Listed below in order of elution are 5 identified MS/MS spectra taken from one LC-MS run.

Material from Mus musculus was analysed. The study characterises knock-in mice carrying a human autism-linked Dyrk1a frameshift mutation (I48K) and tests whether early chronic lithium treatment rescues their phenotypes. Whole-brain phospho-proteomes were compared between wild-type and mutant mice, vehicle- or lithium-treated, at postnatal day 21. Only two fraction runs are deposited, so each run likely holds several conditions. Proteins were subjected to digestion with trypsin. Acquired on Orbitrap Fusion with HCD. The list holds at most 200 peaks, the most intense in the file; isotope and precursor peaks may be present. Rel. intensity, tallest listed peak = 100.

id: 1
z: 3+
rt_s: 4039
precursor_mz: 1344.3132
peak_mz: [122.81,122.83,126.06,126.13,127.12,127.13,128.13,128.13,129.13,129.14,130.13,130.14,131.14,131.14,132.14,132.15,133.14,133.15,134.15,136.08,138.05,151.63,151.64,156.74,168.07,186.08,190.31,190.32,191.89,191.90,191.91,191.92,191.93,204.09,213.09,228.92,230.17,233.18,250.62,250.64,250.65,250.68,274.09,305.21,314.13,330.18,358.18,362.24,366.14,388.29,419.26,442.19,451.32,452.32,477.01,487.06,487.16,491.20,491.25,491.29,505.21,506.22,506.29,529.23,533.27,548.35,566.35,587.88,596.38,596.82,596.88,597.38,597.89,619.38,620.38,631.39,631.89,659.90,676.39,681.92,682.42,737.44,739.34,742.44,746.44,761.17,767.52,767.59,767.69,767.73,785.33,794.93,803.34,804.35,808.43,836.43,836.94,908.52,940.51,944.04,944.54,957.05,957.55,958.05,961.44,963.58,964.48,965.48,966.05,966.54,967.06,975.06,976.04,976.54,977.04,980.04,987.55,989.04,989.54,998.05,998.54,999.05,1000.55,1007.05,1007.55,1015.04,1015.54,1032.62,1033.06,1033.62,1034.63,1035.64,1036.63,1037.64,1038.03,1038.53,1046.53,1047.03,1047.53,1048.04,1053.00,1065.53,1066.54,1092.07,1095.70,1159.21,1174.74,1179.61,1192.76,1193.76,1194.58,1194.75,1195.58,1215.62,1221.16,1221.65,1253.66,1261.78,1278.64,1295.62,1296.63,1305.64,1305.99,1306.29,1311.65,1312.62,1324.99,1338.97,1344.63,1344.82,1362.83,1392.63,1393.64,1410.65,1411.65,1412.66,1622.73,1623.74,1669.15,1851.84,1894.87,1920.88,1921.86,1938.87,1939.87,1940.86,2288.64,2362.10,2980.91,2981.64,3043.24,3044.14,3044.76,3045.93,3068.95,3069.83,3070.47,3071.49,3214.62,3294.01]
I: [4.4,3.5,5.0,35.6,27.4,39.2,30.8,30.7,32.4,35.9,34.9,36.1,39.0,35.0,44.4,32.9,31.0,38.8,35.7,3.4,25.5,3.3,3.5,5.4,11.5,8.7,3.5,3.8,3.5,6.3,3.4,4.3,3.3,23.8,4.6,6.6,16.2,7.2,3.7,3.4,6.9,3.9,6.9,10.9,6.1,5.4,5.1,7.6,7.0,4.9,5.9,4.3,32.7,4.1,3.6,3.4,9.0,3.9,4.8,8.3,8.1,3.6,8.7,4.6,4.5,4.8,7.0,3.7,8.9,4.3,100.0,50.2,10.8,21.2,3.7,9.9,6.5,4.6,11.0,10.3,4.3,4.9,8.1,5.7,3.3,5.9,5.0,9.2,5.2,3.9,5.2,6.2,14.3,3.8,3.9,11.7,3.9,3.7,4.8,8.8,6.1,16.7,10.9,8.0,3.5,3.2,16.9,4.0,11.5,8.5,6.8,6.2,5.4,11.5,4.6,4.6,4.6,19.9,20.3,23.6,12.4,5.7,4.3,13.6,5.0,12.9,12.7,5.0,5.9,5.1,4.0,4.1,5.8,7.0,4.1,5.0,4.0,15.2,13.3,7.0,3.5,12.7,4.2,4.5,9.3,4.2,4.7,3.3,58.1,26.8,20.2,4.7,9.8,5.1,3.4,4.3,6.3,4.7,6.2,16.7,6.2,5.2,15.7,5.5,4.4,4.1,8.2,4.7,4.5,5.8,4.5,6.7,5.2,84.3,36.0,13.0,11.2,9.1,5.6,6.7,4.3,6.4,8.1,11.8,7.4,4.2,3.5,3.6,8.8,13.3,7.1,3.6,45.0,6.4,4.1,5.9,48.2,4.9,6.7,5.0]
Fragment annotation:
126.13,tag reporter
127.12,tag reporter
127.13,tag reporter
128.13,tag reporter
128.13,tag reporter
129.13,tag reporter
129.14,tag reporter
130.13,tag reporter
130.14,tag reporter
131.14,tag reporter
131.14,tag reporter
132.14,tag reporter
132.15,tag reporter
133.14,tag reporter
133.15,tag reporter
134.15,tag reporter
136.08,imm Y
213.09,int. DP
305.21,intact tag
314.13,int. TDP
358.18,int. PPY
362.24,b1
419.26,b2
442.19,int. PDTQ
451.32,y1
452.32,y1 isotope
505.21,int. PPYM(ox)
506.22,int. PPYM(ox) isotope
506.29,b3
529.23,int. PDTQS
548.35,y4^2
566.35,y2
587.88,y5-18^2
596.88,y5^2
597.38,y5^2 isotope
597.89,y5^2 2nd isotope
619.38,b4
620.38,b4 isotope
631.39,y6-98^2
631.89,y6-98^2 isotope
676.39,b5
681.92,y7-98^2
682.42,y7-98^2 isotope
742.44,int. PPK(tmtpro)D
794.93,y9^2
808.43,a6
836.43,b6
964.48,b7
965.48,b7 isotope
998.05,y13-98^2
998.54,y13-98^2 isotope
999.05,y13-98^2 2nd isotope
1015.04,y13-64^2
1015.54,y13-64^2 isotope
1038.03,y13-18^2
1047.03,y13^2
1047.53,y13^2 isotope
1065.53,b8
1066.54,b8 isotope
1095.70,y4
1174.74,y5-18
1192.76,y5
1193.76,y5 isotope
1194.58,b9
1195.58,b9 isotope
1261.78,y6-98
1295.62,b10
1296.63,b10 isotope
1311.65,prec-98^3
1362.83,y7-98
1392.63,b11-18
1393.64,b11-18 isotope
1410.65,b11
1411.65,b11 isotope
1412.66,b11 2nd isotope
1622.73,b13
1623.74,b13 isotope
1851.84,b15
1921.86,b16-17
1938.87,b16
1939.87,b16 isotope
1940.86,b16 2nd isotope
Likeliest peptide: (tmtpro)-GGSLGC(cam)QTETDPDTQSPPYM(ox)GATS(ph)PPK(tmtpro)DK(tmtpro) - secure
PTMs: a TMTpro tag on the N-terminus, carbamidomethylation on C6, oxidation on M20, phosphorylation on S24, a TMTpro tag on K27 and a TMTpro tag on K29
Formula: C149[13C]21H272N37[15N]6O62PS2
Precursor mass error: +0.5 ppm
Backbone bonds with an ion: 19 of 28
Observed mass: 4029.918 Da

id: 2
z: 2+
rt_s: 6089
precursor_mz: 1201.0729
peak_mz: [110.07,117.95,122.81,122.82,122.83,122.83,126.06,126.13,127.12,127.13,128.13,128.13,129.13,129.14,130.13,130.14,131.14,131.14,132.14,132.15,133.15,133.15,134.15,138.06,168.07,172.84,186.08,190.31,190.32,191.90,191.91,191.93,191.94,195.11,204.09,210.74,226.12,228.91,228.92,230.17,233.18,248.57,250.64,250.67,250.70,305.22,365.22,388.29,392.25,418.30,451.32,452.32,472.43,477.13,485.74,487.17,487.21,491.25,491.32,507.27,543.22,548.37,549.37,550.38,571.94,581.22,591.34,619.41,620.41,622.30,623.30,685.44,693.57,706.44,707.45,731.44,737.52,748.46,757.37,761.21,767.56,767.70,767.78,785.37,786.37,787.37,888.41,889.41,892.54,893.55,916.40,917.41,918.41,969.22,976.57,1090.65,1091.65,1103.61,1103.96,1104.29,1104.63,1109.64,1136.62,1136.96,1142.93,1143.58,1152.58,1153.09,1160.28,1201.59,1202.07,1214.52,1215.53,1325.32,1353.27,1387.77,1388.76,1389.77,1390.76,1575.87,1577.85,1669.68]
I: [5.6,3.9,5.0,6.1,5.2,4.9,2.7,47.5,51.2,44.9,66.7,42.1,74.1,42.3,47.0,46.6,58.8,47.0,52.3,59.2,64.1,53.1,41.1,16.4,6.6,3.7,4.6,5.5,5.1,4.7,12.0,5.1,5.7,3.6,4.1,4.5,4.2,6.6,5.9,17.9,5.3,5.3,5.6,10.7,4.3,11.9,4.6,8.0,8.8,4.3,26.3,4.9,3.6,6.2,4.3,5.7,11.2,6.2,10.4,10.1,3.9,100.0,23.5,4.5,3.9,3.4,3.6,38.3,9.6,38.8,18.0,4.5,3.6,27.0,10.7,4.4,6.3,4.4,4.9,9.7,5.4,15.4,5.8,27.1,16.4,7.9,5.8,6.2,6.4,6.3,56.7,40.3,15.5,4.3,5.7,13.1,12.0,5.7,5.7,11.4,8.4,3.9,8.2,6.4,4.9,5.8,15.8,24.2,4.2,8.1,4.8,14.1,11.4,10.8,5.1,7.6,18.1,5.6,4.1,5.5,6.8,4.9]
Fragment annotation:
126.13,tag reporter
127.12,tag reporter
127.13,tag reporter
128.13,tag reporter
128.13,tag reporter
129.13,tag reporter
129.14,tag reporter
130.13,tag reporter
130.14,tag reporter
131.14,tag reporter
131.14,tag reporter
132.14,tag reporter
132.15,tag reporter
133.15,tag reporter
133.15,tag reporter
134.15,tag reporter
305.22,intact tag
392.25,b1
451.32,y1
452.32,y1 isotope
507.27,b2
548.37,y2
549.37,y2 isotope
550.38,y2 2nd isotope
619.41,y3
620.41,y3 isotope
622.30,b3
623.30,b3 isotope
706.44,y4
707.45,y4 isotope
757.37,a4
785.37,b4
786.37,b4 isotope
787.37,b4 2nd isotope
888.41,a5
889.41,a5 isotope
892.54,y6
893.55,y6 isotope
916.40,b5
917.41,b5 isotope
918.41,b5 2nd isotope
976.57,y7-17
1090.65,y8
1091.65,y8 isotope
1387.77,y11-98
Likeliest peptide: (tmtpro)-SDDYMPMS(ph)PTSVSAPK(tmtpro) - secure
PTMs: a TMTpro tag on the N-terminus, phosphorylation on S8 and a TMTpro tag on K16
Formula: C88[13C]14H164N19[15N]4O36PS2
Precursor mass error: +3.0 ppm
Backbone bonds with an ion: 11 of 15
Observed mass: 2400.131 Da

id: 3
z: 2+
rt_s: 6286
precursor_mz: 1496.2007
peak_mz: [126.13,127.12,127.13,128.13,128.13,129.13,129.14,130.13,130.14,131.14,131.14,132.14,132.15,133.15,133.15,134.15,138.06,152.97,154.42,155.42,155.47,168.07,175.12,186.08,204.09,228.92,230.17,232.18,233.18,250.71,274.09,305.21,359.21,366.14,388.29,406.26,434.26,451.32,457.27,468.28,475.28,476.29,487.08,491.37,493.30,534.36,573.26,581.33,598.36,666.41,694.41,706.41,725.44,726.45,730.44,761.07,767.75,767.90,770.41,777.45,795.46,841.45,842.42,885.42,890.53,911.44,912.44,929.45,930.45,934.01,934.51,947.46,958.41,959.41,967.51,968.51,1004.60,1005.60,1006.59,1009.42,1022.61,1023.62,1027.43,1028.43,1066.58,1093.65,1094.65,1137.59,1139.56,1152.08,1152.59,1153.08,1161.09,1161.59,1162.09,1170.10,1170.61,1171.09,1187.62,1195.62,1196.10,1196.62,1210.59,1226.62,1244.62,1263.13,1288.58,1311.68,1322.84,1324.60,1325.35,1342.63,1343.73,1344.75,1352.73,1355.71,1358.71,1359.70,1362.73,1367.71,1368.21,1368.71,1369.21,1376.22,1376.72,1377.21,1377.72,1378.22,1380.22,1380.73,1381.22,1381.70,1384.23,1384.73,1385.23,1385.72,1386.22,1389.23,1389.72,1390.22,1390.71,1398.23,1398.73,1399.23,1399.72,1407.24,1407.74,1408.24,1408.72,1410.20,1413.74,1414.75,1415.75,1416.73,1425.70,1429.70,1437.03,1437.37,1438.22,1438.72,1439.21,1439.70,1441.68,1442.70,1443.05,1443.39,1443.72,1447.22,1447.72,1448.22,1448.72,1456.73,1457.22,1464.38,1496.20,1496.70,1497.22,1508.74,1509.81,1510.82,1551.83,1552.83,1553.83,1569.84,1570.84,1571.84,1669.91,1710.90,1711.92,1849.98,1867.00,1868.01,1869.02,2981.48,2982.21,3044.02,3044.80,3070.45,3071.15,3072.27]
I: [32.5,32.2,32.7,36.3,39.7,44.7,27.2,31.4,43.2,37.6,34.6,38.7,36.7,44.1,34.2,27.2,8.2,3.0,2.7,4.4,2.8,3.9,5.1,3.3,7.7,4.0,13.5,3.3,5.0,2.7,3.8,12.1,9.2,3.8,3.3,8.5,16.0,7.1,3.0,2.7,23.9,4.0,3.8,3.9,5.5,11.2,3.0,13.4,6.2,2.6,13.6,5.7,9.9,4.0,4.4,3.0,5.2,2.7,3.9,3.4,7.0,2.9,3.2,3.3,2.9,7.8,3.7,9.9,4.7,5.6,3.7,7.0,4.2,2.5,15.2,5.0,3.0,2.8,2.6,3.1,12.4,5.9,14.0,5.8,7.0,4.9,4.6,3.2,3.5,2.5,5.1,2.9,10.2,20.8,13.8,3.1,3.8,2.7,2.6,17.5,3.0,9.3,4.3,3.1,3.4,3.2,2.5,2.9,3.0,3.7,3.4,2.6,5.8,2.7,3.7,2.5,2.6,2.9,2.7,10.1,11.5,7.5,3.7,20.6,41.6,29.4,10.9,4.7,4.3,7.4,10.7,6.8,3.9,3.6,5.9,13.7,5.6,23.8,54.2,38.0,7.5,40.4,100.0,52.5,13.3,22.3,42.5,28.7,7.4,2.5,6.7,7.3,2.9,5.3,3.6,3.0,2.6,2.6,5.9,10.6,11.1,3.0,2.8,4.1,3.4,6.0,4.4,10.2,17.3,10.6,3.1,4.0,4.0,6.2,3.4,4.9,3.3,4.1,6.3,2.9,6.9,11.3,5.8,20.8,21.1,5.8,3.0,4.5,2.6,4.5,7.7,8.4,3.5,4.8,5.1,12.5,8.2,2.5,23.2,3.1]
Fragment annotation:
126.13,tag reporter
127.12,tag reporter
127.13,tag reporter
128.13,tag reporter
128.13,tag reporter
129.13,tag reporter
129.14,tag reporter
130.13,tag reporter
130.14,tag reporter
131.14,tag reporter
131.14,tag reporter
132.14,tag reporter
132.15,tag reporter
133.15,tag reporter
133.15,tag reporter
134.15,tag reporter
175.12,y1
305.21,intact tag
359.21,y3
406.26,b1
475.28,b2-98
476.29,b2-98 isotope
573.26,b2
725.44,y6
726.45,y6 isotope
934.01,y17^2
934.51,y17^2 isotope
958.41,b5
959.41,b5 isotope
1004.60,y9-18
1005.60,y9-18 isotope
1006.59,y9-18 2nd isotope
1022.61,y9
1023.62,y9 isotope
1027.43,b6-98
1028.43,b6-98 isotope
1093.65,y10
1094.65,y10 isotope
1161.09,y21-98^2
1161.59,y21-98^2 isotope
1162.09,y21-98^2 2nd isotope
1324.60,b9-98
1343.73,y12
1344.75,y12 isotope
1447.22,prec-98^2
1447.72,prec-98^2 isotope
1448.22,prec-98^2 2nd isotope
1448.72,prec-98^2 3rd isotope
1551.83,y14-18
1552.83,y14-17
1553.83,y14-17 isotope
1569.84,y14
1570.84,y14 isotope
1571.84,y14 2nd isotope
1849.98,y17-17
1867.00,y17
1868.01,y17 isotope
1869.02,y17 2nd isotope
Likeliest peptide: (tmtpro)-TS(ph)PC(cam)QS(ph)PTVPEYSAPSLPIRPSR - secure
PTMs: a TMTpro tag on the N-terminus, phosphorylation on S2, carbamidomethylation on C4 and phosphorylation on S6
Formula: C117[13C]7H202N32[15N]2O45P2S
Precursor mass error: -2.2 ppm
Backbone bonds with an ion: 11 of 22
Observed mass: 2990.387 Da

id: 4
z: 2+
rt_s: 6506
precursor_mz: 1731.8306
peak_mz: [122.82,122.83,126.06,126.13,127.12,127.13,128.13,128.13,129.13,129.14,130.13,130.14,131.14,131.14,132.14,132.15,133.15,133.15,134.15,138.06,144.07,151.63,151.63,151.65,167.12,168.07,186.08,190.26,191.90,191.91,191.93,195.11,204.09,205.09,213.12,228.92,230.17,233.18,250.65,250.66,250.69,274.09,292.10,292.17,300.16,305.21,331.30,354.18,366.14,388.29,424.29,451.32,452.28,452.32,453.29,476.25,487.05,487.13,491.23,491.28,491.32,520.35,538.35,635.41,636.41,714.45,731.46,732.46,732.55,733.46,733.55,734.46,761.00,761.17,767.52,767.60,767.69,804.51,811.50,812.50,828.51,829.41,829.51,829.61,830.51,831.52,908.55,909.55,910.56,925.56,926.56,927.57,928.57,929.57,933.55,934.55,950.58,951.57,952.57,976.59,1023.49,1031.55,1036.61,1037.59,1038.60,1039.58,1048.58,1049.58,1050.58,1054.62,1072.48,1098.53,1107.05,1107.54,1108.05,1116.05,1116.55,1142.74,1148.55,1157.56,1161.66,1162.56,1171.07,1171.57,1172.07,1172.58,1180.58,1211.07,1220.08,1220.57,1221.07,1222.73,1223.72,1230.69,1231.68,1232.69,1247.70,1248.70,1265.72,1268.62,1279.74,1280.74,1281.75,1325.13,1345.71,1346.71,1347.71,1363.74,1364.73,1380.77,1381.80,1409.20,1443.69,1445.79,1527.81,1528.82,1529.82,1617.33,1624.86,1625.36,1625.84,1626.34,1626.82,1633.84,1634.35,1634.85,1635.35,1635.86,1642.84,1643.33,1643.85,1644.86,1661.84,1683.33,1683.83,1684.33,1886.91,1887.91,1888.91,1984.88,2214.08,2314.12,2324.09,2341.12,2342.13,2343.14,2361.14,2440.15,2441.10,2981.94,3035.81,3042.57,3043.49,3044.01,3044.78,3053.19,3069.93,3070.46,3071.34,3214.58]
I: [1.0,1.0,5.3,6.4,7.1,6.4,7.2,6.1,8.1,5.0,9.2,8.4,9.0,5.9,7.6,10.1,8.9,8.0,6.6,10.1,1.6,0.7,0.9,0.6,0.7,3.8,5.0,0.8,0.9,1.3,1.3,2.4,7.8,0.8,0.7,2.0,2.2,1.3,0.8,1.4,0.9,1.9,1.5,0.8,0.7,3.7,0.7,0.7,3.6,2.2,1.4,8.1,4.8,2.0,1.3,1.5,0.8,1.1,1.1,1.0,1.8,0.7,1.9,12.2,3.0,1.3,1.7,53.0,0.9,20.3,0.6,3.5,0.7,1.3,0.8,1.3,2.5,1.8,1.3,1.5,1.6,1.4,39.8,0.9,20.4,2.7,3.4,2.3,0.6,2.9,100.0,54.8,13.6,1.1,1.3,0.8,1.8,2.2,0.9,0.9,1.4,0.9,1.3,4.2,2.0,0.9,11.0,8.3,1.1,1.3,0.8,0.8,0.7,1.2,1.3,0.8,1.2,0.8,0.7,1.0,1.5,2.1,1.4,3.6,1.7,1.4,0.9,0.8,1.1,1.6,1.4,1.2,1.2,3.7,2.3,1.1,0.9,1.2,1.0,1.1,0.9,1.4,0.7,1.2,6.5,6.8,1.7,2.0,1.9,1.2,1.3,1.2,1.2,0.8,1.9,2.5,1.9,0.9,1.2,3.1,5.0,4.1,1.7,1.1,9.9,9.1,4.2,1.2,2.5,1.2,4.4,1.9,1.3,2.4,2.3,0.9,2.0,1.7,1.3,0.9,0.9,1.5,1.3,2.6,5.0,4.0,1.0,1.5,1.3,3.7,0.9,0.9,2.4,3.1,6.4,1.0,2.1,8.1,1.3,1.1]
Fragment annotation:
126.13,tag reporter
127.12,tag reporter
127.13,tag reporter
128.13,tag reporter
128.13,tag reporter
129.13,tag reporter
129.14,tag reporter
130.13,tag reporter
130.14,tag reporter
131.14,tag reporter
131.14,tag reporter
132.14,tag reporter
132.15,tag reporter
133.15,tag reporter
133.15,tag reporter
134.15,tag reporter
167.12,int. PP-28
195.11,int. PP
292.17,int. PPP
305.21,intact tag
354.18,int. GPAQ
424.29,a1
451.32,y1
452.28,b1
452.32,y1 isotope
453.29,b1 isotope
476.25,int. PPPPS
538.35,y2
635.41,y3
636.41,y3 isotope
714.45,y4-18
732.46,y4
733.46,y4 isotope
734.46,y4 2nd isotope
804.51,b4
811.50,y5-18
829.51,y5
830.51,y5 isotope
831.52,y5 2nd isotope
908.55,y6-18
909.55,y6-18 isotope
910.56,y6-18 2nd isotope
926.56,y6
927.57,y6 isotope
928.57,y6 2nd isotope
929.57,y6 3rd isotope
933.55,b5
934.55,b5 isotope
1031.55,b6-17
1036.61,y7-18
1037.59,y7-17
1038.60,y7-17 isotope
1048.58,b6
1049.58,b6 isotope
1054.62,y7
1161.66,b7
1230.69,b8-98
1279.74,y10
1345.71,b9-98
1346.71,b9-98 isotope
1347.71,b9-98 2nd isotope
1443.69,b9
1624.86,y13
1984.88,b14-98
Likeliest peptide: (tmtpro)-FPVREDLS(ph)DVT(ph)DEDTGPAQPPPPSK(tmtpro) - secure
PTMs: a TMTpro tag on the N-terminus, phosphorylation on S8, phosphorylation on T11 and a TMTpro tag on K25
Formula: C133[13C]14H232N32[15N]4O55P2
Precursor mass error: +5.1 ppm
Backbone bonds with an ion: 15 of 24
Observed mass: 3461.647 Da

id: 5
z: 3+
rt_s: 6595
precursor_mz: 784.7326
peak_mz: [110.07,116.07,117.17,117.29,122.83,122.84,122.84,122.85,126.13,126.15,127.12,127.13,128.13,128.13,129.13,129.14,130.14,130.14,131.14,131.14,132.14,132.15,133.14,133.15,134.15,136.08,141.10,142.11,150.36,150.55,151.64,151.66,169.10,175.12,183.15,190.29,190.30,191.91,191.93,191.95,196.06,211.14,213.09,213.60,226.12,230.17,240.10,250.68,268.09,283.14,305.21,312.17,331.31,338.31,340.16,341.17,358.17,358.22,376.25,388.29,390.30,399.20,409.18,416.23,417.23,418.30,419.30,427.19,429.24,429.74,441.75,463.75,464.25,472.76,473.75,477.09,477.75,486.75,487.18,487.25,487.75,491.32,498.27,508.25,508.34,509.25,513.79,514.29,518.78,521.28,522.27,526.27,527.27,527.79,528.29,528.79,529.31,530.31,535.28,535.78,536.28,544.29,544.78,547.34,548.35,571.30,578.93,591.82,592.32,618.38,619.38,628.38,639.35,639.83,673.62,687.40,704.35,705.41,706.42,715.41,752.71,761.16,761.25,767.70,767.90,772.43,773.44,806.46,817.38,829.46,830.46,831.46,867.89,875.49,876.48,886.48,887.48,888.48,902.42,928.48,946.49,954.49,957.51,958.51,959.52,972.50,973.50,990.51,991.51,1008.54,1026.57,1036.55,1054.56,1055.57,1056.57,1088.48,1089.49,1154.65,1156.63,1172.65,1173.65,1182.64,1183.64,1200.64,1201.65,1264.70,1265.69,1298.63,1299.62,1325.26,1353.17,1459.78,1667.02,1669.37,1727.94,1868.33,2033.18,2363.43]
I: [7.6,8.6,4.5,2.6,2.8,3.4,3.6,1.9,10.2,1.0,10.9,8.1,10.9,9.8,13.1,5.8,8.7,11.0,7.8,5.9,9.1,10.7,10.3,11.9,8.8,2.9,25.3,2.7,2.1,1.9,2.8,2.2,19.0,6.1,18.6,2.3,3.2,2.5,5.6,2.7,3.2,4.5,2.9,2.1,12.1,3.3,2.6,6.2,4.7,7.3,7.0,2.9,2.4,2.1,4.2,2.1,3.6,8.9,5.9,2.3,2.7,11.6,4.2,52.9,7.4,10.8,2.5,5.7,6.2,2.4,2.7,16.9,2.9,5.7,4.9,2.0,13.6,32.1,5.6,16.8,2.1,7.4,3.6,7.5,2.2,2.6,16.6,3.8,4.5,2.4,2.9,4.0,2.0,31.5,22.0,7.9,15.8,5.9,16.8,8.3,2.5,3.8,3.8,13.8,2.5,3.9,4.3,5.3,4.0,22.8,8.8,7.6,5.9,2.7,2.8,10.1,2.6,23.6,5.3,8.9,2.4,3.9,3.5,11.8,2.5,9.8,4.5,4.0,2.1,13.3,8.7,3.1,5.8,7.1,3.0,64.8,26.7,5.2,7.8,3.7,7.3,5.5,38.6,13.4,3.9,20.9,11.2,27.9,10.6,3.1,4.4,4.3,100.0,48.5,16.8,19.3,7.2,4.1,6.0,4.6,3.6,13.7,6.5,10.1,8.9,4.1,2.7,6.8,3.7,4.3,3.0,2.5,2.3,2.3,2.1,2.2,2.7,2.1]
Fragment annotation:
126.13,tag reporter
127.12,tag reporter
127.13,tag reporter
128.13,tag reporter
128.13,tag reporter
129.13,tag reporter
129.14,tag reporter
130.14,tag reporter
130.14,tag reporter
131.14,tag reporter
131.14,tag reporter
132.14,tag reporter
132.15,tag reporter
133.14,tag reporter
133.15,tag reporter
134.15,tag reporter
141.10,int. PA-28
142.11,int. PA-28 isotope
169.10,int. PA
175.12,y1
183.15,int. PL-28
211.14,int. PL
213.09,int. DP
226.12,int. PAG
283.14,int. PAGG
305.21,intact tag
340.16,int. PAGGG
341.17,int. PAGGG isotope
390.30,a1
399.20,y4-17
416.23,y4
417.23,y4 isotope
418.30,b1
419.30,b1 isotope
427.19,int. PAGGGS
518.78,y12-18^2
527.79,y12^2
528.29,y12^2 isotope
528.79,y12^2 2nd isotope
529.31,y5
530.31,y5 isotope
547.34,b2
548.35,b2 isotope
618.38,b3
619.38,b3 isotope
628.38,y6
687.40,b4-18
705.41,b4
706.42,b4 isotope
715.41,y7
772.43,y8
773.44,y8 isotope
806.46,b5
829.46,y9
830.46,y9 isotope
831.46,y9 2nd isotope
875.49,b6-98
876.48,b6-98 isotope
886.48,y10
887.48,y10 isotope
888.48,y10 2nd isotope
957.51,y11
958.51,y11 isotope
959.52,y11 2nd isotope
990.51,b7-98
991.51,b7-98 isotope
1036.55,y12-18
1054.56,y12
1055.57,y12 isotope
1056.57,y12 2nd isotope
1088.48,b7
1089.49,b7 isotope
1200.64,b9-98
1201.65,b9-98 isotope
1264.70,y14
1298.63,b9
1299.62,b9 isotope
Likeliest peptide: (tmtpro)-LEASTS(ph)DPLPAGGGSVLPGSR - probable
PTMs: a TMTpro tag on the N-terminus and phosphorylation on S6
Formula: C91[13C]7H164N25[15N]2O37P
Precursor mass error: +2.8 ppm
Backbone bonds with an ion: 16 of 20
Observed mass: 2351.176 Da